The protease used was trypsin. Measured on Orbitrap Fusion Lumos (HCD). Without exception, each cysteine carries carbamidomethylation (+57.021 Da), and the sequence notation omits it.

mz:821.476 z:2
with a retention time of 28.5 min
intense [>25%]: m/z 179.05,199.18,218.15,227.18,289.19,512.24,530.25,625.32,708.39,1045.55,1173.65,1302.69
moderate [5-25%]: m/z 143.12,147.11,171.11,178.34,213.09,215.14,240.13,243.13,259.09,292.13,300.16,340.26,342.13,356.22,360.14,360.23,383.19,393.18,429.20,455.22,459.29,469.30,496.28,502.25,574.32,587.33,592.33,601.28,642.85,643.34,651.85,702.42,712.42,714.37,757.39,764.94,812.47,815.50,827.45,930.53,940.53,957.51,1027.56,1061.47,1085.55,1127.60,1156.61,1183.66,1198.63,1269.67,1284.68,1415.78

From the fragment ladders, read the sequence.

Given a precursor m/z of 821.476 and a charge of 2+, the neutral mass equals 1640.937 Da.

y ladder from the C-terminus, baseline water + proton = 19.018:
y1 147.11: +128.09 = K
y2 218.15: +71.04 = A
y3 289.19: +71.04 = A
y4 360.23: +71.04 = A
y5 459.29: +99.06 = V
y6 574.32: +115.03 = D
y7 702.42: +128.10 = K
y8 815.50: +113.08 = L/I
y9 930.53: +115.03 = D
y10 1045.55: +115.02 = D
y11 1173.65: +128.10 = K
y12 1302.69: +129.04 = E
y13 1415.78: +113.09 = L/I
Between the last y ion and the whole peptide (MH+): 226.16 = possibly L/I + L/I

b ions read from the N-terminal end; the starting point is a proton (1.007):
b2 227.18: +226.17 = possibly L/I + L/I
b3 340.26: +113.08 = L/I
b4 469.30: +129.04 = E
b6 712.42: +243.12 = a gap that fits D + K, or G + W, or R + S (order open)
b7 827.45: +115.03 = D
b8 940.53: +113.08 = L/I
b10 1183.66: +243.13 = a gap that fits D + K, or R + S (order open)

That gives <gap 226.17>LEKDDLKDVAAAK; these steps do not settle the rest. Any L could be I.

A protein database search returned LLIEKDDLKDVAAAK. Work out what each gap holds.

- LL: calculated 226.168, observed 226.17
The peptide's calculated mass is 1640.935 Da.

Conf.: 99%
Labelled peaks: 143.12 is internal VA-CO, 147.11 is y1, 171.11 is internal VA, 199.18 is a2, 215.14 is internal IE-CO, 218.15 is y2, 227.18 is b2, 243.13 is internal IE, 289.19 is y3, 340.26 is b3, 356.22 is internal LIE, 360.23 is y4, 459.29 is y5, 469.30 is b4, 574.32 is y6, 587.33 is y11^2, 592.33 is b10^2, 642.85 is y12-H2O^2, 643.34 is y12-NH3^2, 651.85 is y12^2, 702.42 is y7, 708.39 is y13^2, 712.42 is b6, 764.94 is y14^2, 812.47 is parent-H2O^2, 815.50 is y8, 827.45 is b7, 930.53 is y9, 940.53 is b8, 1045.55 is y10, 1173.65 is y11, 1183.66 is b10, 1284.68 is y12-H2O, 1302.69 is y12, 1415.78 is y13